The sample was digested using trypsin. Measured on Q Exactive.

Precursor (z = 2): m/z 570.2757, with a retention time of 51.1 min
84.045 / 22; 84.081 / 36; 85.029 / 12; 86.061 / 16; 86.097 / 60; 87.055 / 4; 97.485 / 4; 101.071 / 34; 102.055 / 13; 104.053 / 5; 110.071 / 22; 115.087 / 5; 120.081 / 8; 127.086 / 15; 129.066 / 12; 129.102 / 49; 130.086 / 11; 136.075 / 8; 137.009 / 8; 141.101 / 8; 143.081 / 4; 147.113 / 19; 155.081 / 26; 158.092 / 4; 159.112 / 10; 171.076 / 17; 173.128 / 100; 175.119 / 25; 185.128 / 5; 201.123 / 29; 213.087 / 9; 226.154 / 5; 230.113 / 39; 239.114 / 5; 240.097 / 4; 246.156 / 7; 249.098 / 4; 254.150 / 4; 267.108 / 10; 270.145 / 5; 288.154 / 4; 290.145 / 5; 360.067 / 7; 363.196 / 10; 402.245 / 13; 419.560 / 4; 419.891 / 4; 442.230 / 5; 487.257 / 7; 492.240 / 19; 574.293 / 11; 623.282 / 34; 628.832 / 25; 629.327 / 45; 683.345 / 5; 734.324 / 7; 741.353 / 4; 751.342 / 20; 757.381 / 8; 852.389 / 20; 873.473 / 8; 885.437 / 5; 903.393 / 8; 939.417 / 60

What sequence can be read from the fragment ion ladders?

Precursor (2+) at m/z 570.2757: neutral mass 1138.537 Da.

y ladder (C-terminus first), start = water + proton (19.018):
y1 175.119: +156.101 = R
y3 363.196: +188.077 = possibly G + M, or S + T (order not shown)
y4 492.240: +129.044 = E
y5 623.282: +131.042 = M
y6 751.342: +128.060 = Q
y7 852.389: +101.047 = T
y8 939.417: +87.028 = S
Going from the last y ion to the whole peptide (MH+): 200.13 = possibly L/I + S, or T + V (order not shown)

b series | from N-terminus | start H+ (1.007):
b2 201.123: +200.116 = possibly L/I + S, or T + V (order not shown)
b3 288.154: +87.031 = S

Together the steps give {200.116}STQME{188.077}R, with each open stretch written as its mass.

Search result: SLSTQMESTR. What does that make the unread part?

Gap 200.116 -> SL (200.116)
Gap 188.077 -> ST (188.080)
Whole peptide: calculated 1138.529 Da, measured 1138.537.

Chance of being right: 90%
Peak annotations: 84.045 is imm. E-H2O, 86.097 is imm. L/I, 101.071 is imm. Q, 102.055 is imm. E, 104.053 is imm. M, 158.092 is y1-NH3, 173.128 is a2, 175.119 is y1, 201.123 is b2, 270.145 is b3-H2O, 288.154 is b3, 363.196 is y3, 492.240 is y4, 623.282 is y5, 751.342 is y6, 852.389 is y7, 939.417 is y8